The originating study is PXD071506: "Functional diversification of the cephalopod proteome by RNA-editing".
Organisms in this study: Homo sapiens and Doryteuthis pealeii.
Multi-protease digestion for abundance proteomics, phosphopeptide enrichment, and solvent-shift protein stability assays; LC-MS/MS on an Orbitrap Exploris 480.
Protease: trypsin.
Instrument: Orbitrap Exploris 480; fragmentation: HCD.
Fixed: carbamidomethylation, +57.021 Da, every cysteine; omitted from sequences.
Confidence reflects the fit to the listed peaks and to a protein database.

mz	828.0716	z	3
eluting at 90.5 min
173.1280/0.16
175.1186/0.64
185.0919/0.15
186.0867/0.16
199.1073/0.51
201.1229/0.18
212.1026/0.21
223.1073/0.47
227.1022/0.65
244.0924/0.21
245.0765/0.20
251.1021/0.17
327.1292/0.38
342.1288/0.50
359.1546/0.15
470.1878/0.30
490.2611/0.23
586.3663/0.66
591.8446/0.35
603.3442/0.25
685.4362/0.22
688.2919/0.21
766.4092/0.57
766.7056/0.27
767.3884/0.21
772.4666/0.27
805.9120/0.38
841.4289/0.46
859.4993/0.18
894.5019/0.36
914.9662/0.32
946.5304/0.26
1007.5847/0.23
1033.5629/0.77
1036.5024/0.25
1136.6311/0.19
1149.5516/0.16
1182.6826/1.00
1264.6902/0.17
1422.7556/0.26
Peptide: (ac)-AAPEDQFAGMSAQELKYLTVDR, probability 99%
Calculated monoisotopic mass: 2481.1846 Da | Precursor error: +3.4 ppm | Share of listed intensity explained: 45% | Bonds covered: 14 of 21 | Source protein: Non-muscle myosin II heavy chain (Q8SWQ7) | Protein positions: 2-23 | Stretches of unproven order: A1-A2, P3-E4, D5-Q6, G9-M10, S11-A12, T19-D21
Ions assigned:
| m/z | ion |
|---|---|
| 175.1186 | y1 |
| 185.0919 | b2 |
| 342.1288 | internal PED |
| 470.1878 | internal PEDQ |
| 490.2611 | y4 |
| 603.3442 | y5 |
| 688.2919 | internal PEDQFA |
| 766.4092 | y6 |
| 766.7056 | y20^3 |
| 805.9120 | y14^2 |
| 841.4289 | y15^2 |
| 894.5019 | y7 |
| 914.9662 | y16^2 |
| 1007.5847 | y8 |
| 1036.5024 | y18^2 |
| 1136.6311 | y9 |
| 1149.5516 | y20^2 |
| 1264.6902 | y10 |
| 1422.7556 | y12 |